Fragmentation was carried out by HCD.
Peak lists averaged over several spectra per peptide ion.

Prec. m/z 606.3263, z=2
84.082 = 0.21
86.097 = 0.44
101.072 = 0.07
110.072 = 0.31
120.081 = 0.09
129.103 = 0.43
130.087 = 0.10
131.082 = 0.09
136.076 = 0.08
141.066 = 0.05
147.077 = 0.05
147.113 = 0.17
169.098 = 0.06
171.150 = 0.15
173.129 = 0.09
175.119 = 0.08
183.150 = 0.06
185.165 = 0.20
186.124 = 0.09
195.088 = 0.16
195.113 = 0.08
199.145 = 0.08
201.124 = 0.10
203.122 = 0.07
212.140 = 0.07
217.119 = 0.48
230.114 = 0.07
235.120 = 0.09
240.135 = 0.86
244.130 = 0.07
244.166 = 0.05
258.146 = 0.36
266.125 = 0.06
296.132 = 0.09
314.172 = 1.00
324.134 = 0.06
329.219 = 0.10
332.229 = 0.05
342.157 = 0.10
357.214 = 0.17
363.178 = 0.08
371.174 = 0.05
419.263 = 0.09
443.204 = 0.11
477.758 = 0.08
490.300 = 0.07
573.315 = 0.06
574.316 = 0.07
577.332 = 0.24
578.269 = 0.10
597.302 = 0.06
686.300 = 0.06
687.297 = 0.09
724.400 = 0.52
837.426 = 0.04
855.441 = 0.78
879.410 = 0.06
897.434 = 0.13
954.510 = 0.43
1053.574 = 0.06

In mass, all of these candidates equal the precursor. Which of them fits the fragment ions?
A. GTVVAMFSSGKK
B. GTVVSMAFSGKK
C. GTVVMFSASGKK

C, i.e. GTVVMFSASGKK. Compare the matched b and y ions: 9 for A, 9 for B and 12 for C.

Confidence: very high, 99%
Marked peaks:
- 84.082: K-NH3 immonium
- 120.081: F immonium
- 129.103: y1-H2O
- 130.087: y1-NH3
- 131.082: a2
- 141.066: b2-H2O
- 147.113: y1
- 171.150: int VV-CO
- 173.129: int TV-CO
- 186.124: int GK
- 199.145: int VV
- 201.124: int TV
- 240.135: b3-H2O
- 258.146: b3
- 329.219: a4
- 332.229: y3
- 357.214: b4
- 419.263: y4
- 477.758: y9++
- 490.300: y5
- 577.332: y6
- 724.400: y7
- 837.426: y8-H2O
- 855.441: y8
- 954.510: y9
- 1053.574: y10